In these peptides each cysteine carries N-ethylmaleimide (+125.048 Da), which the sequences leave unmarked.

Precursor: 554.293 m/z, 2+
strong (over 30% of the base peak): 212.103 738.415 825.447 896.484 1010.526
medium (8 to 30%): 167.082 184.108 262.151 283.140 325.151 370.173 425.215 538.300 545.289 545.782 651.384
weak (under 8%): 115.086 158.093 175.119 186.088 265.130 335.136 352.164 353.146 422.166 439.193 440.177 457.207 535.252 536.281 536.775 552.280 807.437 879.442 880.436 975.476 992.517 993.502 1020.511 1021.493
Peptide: PNASSLLYSR (confidence 99%)
Modified residues: none
Calculated monoisotopic mass: 1106.5720 Da
Cleavages seen: 9 of 9
Observed mass: 1106.571 Da
Order taken from the database: none
Peak labels:
m/z 175.119: y(1) +R
m/z 262.151: y(2) +S
m/z 425.215: y(3) +Y
m/z 538.300: y(4) +L
m/z 651.384: y(5) +L
m/z 738.415: y(6) +S
m/z 825.447: y(7) +S
m/z 896.484: y(8) +A
m/z 1010.526: y(9) +N
m/z 212.103: b(2) +PN
m/z 283.140: b(3) +A
m/z 370.173: b(4) +S
m/z 457.207: b(5) +S
m/z 158.093: y(1)-NH3
m/z 807.437: y(7)-H2O
m/z 992.517: y(9)-H2O
m/z 993.502: y(9)-NH3
m/z 265.130: b(3)-H2O
m/z 352.164: b(4)-H2O
m/z 353.146: b(4)-NH3
m/z 439.193: b(5)-H2O
m/z 440.177: b(5)-NH3
m/z 552.280: b(6)-H2O
m/z 184.108: a(2)
m/z 545.289: prec-H2O++
m/z 545.782: prec-NH3++
m/z 186.088: internal NA

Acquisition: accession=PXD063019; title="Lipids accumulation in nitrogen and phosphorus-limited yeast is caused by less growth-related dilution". The study covers Yarrowia lipolytica and Rhodotorula toruloides. Sample details: strain: IFO0880; material: cells; method: label-free data-dependent acquisition, Orbitrap Fusion Lumos. Protease for the digest: trypsin. Peptide fragmentation: HCD.